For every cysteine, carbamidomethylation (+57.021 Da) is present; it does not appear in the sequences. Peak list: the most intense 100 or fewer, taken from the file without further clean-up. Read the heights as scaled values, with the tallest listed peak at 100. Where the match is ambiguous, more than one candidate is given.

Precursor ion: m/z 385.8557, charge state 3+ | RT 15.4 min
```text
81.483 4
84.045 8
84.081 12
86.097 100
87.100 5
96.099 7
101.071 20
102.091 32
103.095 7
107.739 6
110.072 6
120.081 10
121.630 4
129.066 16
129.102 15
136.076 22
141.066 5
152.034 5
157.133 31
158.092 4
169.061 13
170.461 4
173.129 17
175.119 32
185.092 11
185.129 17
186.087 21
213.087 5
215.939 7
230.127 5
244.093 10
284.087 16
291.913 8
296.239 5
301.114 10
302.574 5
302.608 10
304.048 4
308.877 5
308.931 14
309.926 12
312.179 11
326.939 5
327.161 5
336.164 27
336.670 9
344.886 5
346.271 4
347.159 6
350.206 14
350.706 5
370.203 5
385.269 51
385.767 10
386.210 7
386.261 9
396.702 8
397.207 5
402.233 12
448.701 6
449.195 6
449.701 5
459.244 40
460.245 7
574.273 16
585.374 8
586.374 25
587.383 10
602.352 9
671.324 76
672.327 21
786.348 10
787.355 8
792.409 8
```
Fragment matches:
84.045,imm Q-17
86.097,imm L/I
87.100,imm L/I+i
101.071,imm Q
110.072,imm H
120.081,imm F
129.066,int(AG)
157.133,a2
158.092,y1-17
175.119,y1
185.092,int(DP-28)
185.129,b2
186.087,int(GQ)
213.087,int(DP)
230.127,y3(2+)
244.093,int(QD)
301.114,int(GQD)
312.179,y2
327.161,y5-18(2+)
336.164,y5(2+)
370.203,b4
448.701,y7-18(2+)
449.195,y7-17(2+)
449.701,y7-17(2+)+i
459.244,y3
460.245,y3+i
574.273,y4
671.324,y5
672.327,y5+i
786.348,y6
787.355,y6+i
Rank 1: LAGQDPDFHR
Est. probability: 50%
Close rivals: IAGQDPDFHR (confidence 50%)
Leucine and isoleucine cannot be told apart here.
Observed mass: 1154.545 Da

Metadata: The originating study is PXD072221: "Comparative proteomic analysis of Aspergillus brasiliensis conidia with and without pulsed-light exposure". In terms of species, the sample is from Aspergillus brasiliensis CBS 101740. Protease: trypsin. MS/MS acquired on Q Exactive HF.